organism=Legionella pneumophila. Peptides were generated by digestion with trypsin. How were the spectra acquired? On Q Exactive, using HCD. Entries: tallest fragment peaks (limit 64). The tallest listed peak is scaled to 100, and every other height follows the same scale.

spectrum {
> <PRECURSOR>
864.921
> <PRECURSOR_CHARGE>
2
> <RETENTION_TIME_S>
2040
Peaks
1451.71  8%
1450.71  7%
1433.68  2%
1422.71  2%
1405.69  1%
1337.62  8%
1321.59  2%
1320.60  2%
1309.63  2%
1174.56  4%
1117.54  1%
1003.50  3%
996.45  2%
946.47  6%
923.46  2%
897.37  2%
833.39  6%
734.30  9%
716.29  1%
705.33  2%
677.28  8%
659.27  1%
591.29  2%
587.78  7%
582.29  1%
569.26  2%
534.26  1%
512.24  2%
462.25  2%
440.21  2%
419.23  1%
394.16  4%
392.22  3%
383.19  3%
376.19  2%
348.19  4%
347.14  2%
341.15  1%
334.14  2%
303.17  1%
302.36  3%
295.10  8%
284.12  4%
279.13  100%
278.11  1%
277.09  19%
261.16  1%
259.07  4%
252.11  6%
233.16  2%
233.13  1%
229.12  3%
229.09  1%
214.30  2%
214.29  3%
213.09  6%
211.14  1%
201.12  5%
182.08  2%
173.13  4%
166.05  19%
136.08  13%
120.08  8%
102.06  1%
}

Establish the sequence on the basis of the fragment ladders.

For the precursor at m/z 864.921 in charge state 2+, the neutral mass is 1727.827 Da.

Start at 19.018 (water plus a proton) and follow the y series from the C-terminus:
y1 182.08: +163.06 = Y
y2 279.13: +97.05 = P
y3 392.22: +113.09 = L/I
From the end of the y ladder to the whole peptide (MH+): 1336.61 = a gap of unknown composition

b-ion series, N-terminus onward, starting at 1.007 (a proton):
b2 252.11: +251.10 = a gap that could be H + N
b4 462.25: +210.14 = a gap that could be L/I + P
b5 591.29: +129.04 = E
b6 705.33: +114.04 = N
b7 833.39: +128.06 = Q
b8 946.47: +113.08 = L/I
b9 1003.50: +57.03 = G
b10 1117.54: +114.04 = N
b11 1174.56: +57.02 = G
b12 1337.62: +163.06 = Y
b13 1450.71: +113.09 = L/I
MH+ - H2O - last b ion: 260.11 = a gap that could be L/I + M(+15.99), or P + Y

Sequence with mass gaps: [251.10][210.14]ENQLGNGYLPY. L = Leu or Ile.

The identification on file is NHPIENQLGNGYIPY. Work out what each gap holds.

251.10: NH, 251.102 by calculation
210.14: PI, 210.137 by calculation
Whole peptide: calculated 1727.827 Da, measured 1727.827.

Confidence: 0.99
Peak assignments: {"279.13": "y2", "136.08": "Imm-Y", "1451.71": "b13 M+1", "1337.62": "b12", "587.78": "b11++", "1450.71": "b13", "946.47": "b8", "252.11": "b2", "833.39": "b7", "1174.56": "b11", "392.22": "y3", "1003.50": "b9", "591.29": "b5", "1433.68": "b13-NH3", "705.33": "b6", "1309.63": "a12", "1422.71": "a13", "182.08": "y1", "1320.60": "b12-NH3", "462.25": "b4", "102.06": "Imm-E", "229.09": "int. GNG", "211.14": "int. PI", "1117.54": "b10", "582.29": "int. PIENQ"}